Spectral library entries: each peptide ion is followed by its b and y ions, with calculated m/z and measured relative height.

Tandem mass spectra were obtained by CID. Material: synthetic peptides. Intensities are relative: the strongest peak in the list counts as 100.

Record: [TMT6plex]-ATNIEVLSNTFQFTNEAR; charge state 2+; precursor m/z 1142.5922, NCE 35
402.255 Th, 8 b2
489.242 Th, 23 y4
516.298 Th, 38 b3
590.289 Th, 15 y5
614.291 Th, 15 y10²⁺
629.382 Th, 38 b4
714.349 Th, 15 y12²⁺
737.358 Th, 31 y6
758.425 Th, 100 b5
857.493 Th, 85 b6
865.416 Th, 31 y7
970.577 Th, 77 b7
992.492 Th, 15 y17²⁺
1012.485 Th, 23 y8
1057.609 Th, 62 b8
1113.532 Th, 69 y9
1171.652 Th, 23 b9
1227.575 Th, 38 y10
1272.700 Th, 8 b10
1314.607 Th, 92 y11
1419.768 Th, 23 b11
1427.691 Th, 85 y12
1526.760 Th, 62 y13
1547.827 Th, 23 b12
1655.802 Th, 62 y14
1694.895 Th, 23 b13
1768.886 Th, 15 y15
1795.943 Th, 8 b14
1882.929 Th, 8 y16
1909.986 Th, 8 b15
1983.977 Th, 15 y17

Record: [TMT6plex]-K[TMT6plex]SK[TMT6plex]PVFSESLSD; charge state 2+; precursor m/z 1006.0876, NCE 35
587.428 Th, 21 b1
674.460 Th, 17 b2
687.957 Th, 43 b6²⁺
731.473 Th, 22 b7²⁺
784.336 Th, 1 y7
795.995 Th, 97 b8²⁺
839.511 Th, 96 b9²⁺
896.053 Th, 64 b10²⁺
939.569 Th, 100 b11²⁺
980.457 Th, 8 y9
1031.718 Th, 36 b3
1227.839 Th, 13 b5
1337.715 Th, 6 y10
1374.908 Th, 5 b6
1424.747 Th, 13 y11
1590.982 Th, 1 b8

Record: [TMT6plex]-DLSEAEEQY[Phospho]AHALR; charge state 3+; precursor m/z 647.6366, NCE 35
248.653 Th, 9 y4²⁺
284.172 Th, 6 y5²⁺
288.203 Th, 19 y2
345.197 Th, 10 b1
359.240 Th, 51 y3
405.687 Th, 18 y6²⁺
458.281 Th, 12 b2
469.716 Th, 15 y7²⁺
496.299 Th, 56 y4
534.237 Th, 21 y8²⁺
545.313 Th, 20 b3
567.336 Th, 60 y5
598.758 Th, 21 y9²⁺
634.277 Th, 18 y10²⁺
674.356 Th, 84 b4
698.798 Th, 4 y11²⁺
742.314 Th, 5 y12²⁺
745.393 Th, 83 b5
791.835 Th, 56 b11²⁺
798.856 Th, 2 y13²⁺
810.366 Th, 72 y6
827.353 Th, 50 b12²⁺
874.436 Th, 100 b6
883.895 Th, 52 b13²⁺
938.424 Th, 18 y7
1003.478 Th, 40 b7
1067.467 Th, 4 y8
1131.537 Th, 7 b8
1196.510 Th, 2 y9
1374.566 Th, 2 b9
1445.604 Th, 6 b10

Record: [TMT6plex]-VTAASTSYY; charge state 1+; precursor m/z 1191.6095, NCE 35
430.286 Th, 25 b2
501.323 Th, 52 b3
572.361 Th, 83 b4
659.393 Th, 63 b5
760.440 Th, 60 b6
847.472 Th, 100 b7
863.378 Th, 4 y8
1010.536 Th, 69 b8

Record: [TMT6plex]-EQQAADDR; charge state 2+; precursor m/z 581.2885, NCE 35
175.119 Th, 11 y1
290.146 Th, 55 y2
359.213 Th, 5 b1
405.173 Th, 1 y3
487.271 Th, 4 b2
547.247 Th, 3 y5
615.330 Th, 6 b3
675.306 Th, 1 y6
686.367 Th, 7 b4
757.404 Th, 8 b5
803.364 Th, 4 y7
872.431 Th, 100 b6
987.458 Th, 24 b7

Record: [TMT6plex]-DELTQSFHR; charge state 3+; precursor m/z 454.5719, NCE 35
156.593 Th, 5 y2²⁺
175.119 Th, 42 y1
230.127 Th, 22 y3²⁺
273.643 Th, 23 y4²⁺
312.178 Th, 32 y2
337.672 Th, 16 y5²⁺
345.197 Th, 69 b1
388.196 Th, 29 y6²⁺
444.738 Th, 37 y7²⁺
459.246 Th, 13 y3
474.240 Th, 43 b2
509.259 Th, 17 y8²⁺
546.278 Th, 100 y4
587.324 Th, 86 b3
594.298 Th, 46 b8²⁺
674.337 Th, 42 y5
688.371 Th, 39 b4
775.385 Th, 8 y6
816.430 Th, 4 b5
903.462 Th, 4 b6
1050.531 Th, 2 b7

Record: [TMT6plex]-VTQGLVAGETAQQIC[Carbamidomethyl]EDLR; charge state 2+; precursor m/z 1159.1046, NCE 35
329.239 Th, 6 b1
403.230 Th, 7 y3
430.286 Th, 10 b2
532.273 Th, 4 y4
558.345 Th, 29 b3
615.366 Th, 39 b4
692.303 Th, 19 y5
728.450 Th, 80 b5
745.849 Th, 2 y13²⁺
805.387 Th, 14 y6
827.519 Th, 89 b6
851.925 Th, 1 y15²⁺
880.436 Th, 2 y16²⁺
898.556 Th, 64 b7
933.446 Th, 24 y7
955.577 Th, 17 b8
994.989 Th, 2 y18²⁺
1061.504 Th, 4 y8
1084.620 Th, 53 b9
1132.542 Th, 24 y9
1185.668 Th, 19 b10
1233.589 Th, 39 y10
1256.705 Th, 7 b11
1362.632 Th, 16 y11
1384.763 Th, 22 b12
1419.653 Th, 78 y12
1490.690 Th, 100 y13
1512.822 Th, 23 b13
1589.759 Th, 67 y14
1625.906 Th, 26 b14
1702.843 Th, 9 y15
1759.864 Th, 32 y16
1785.937 Th, 4 b15
1887.923 Th, 12 y17
1914.979 Th, 8 b16
1988.971 Th, 27 y18

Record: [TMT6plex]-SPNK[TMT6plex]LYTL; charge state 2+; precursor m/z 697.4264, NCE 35
317.202 Th, 17 b1
443.282 Th, 16 b4²⁺
490.803 Th, 2 y6²⁺
499.824 Th, 47 b5²⁺
528.298 Th, 2 b3
539.329 Th, 5 y7²⁺
581.355 Th, 100 b6²⁺
631.879 Th, 51 b7²⁺
866.555 Th, 3 y5
885.556 Th, 2 b4
980.598 Th, 1 y6
998.640 Th, 2 b5
1077.651 Th, 43 y7
1161.703 Th, 1 b6

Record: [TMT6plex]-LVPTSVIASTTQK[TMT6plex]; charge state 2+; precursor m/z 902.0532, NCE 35
343.254 Th, 25 b1
376.276 Th, 8 y1
442.323 Th, 45 b2
504.334 Th, 3 y2
605.382 Th, 8 y3
640.423 Th, 3 b4
681.396 Th, 1 y11²⁺
706.430 Th, 6 y4
727.455 Th, 7 b5
730.930 Th, 2 y12²⁺
793.462 Th, 16 y5
826.524 Th, 11 b6
864.499 Th, 21 y6
939.608 Th, 11 b7
977.583 Th, 17 y7
1010.645 Th, 8 b8
1076.651 Th, 6 y8
1097.677 Th, 3 b9
1163.683 Th, 6 y9
1198.724 Th, 1 b10
1264.731 Th, 3 y10
1299.772 Th, 2 b11
1361.784 Th, 100 y11
1427.831 Th, 3 b12
1460.852 Th, 11 y12

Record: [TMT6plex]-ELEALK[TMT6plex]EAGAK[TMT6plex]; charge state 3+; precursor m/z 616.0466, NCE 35
359.213 Th, 29 b1
376.276 Th, 19 y1
447.313 Th, 10 y2
472.297 Th, 16 b2
504.334 Th, 53 y3
531.340 Th, 35 y6²⁺
571.863 Th, 74 b6²⁺
575.371 Th, 56 y4
587.882 Th, 20 y7²⁺
601.339 Th, 32 b3
623.400 Th, 49 y8²⁺
636.384 Th, 100 b7²⁺
671.903 Th, 53 b8²⁺
672.377 Th, 41 b4
687.922 Th, 41 y9²⁺
700.414 Th, 17 b9²⁺
704.414 Th, 31 y5
735.932 Th, 22 b10²⁺
744.464 Th, 73 y10²⁺
785.461 Th, 12 b5
1061.672 Th, 2 y6
1142.719 Th, 1 b6
1342.798 Th, 1 b8
1399.820 Th, 1 b9

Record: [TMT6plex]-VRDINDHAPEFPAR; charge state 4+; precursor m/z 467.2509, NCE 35
246.156 Th, 1 y2
300.687 Th, 2 b3²⁺
343.209 Th, 10 y3
358.690 Th, 100 y6²⁺
360.531 Th, 27 b7³⁺
384.210 Th, 28 b8³⁺
394.208 Th, 13 y7²⁺
414.250 Th, 1 b5²⁺
416.561 Th, 2 b9³⁺
459.576 Th, 13 b10³⁺
471.764 Th, 19 b6²⁺
490.277 Th, 17 y4
508.598 Th, 10 b11³⁺
540.293 Th, 58 b7²⁺
540.949 Th, 7 b12³⁺
564.628 Th, 1 b13³⁺
575.812 Th, 67 b8²⁺
577.273 Th, 1 y10²⁺
619.320 Th, 7 y5
688.860 Th, 4 b10²⁺
716.373 Th, 22 y6
762.394 Th, 1 b11²⁺